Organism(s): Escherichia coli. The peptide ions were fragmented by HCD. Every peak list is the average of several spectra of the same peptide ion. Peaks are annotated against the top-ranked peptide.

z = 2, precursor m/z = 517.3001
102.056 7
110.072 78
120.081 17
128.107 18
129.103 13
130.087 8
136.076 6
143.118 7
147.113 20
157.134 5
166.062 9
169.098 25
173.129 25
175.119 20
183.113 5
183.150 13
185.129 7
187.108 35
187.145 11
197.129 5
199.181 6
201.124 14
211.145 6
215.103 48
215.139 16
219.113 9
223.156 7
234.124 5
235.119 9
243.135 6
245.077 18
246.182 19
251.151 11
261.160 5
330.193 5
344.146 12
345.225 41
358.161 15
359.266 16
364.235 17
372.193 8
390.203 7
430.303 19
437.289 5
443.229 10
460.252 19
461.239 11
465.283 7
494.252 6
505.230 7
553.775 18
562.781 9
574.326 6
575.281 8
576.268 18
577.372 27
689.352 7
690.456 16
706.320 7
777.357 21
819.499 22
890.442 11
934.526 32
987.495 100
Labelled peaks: 147.113 is y1 +K, 246.182 is y2 +V, 359.266 is y3 +L, 430.303 is y4 +A, 577.372 is y5 +F, 690.456 is y6 +L, 819.499 is y7 +E, 934.526 is y8 +D, 215.103 is b2 +VD, 344.146 is b3 +E, 129.103 is y1-H2O, 130.087 is y1-NH3, 187.108 is a2, 358.161 is int. DEL, 372.193 is int. ELF-H2O, 390.203 is int. ELF, 461.239 is int. ELFA, 505.230 is int. DELF, 102.056 is Imm-E, 120.081 is Imm-F
Proposed sequence: VDELFALVK
Confidence: firm
Modified residues: none; Monoisotopic mass: 1032.5855 Da; Share of listed intensity explained: 35%; Protein: 3-isopropylmalate dehydratase small subunit (leuD, P30126); Stretches of unproven order: none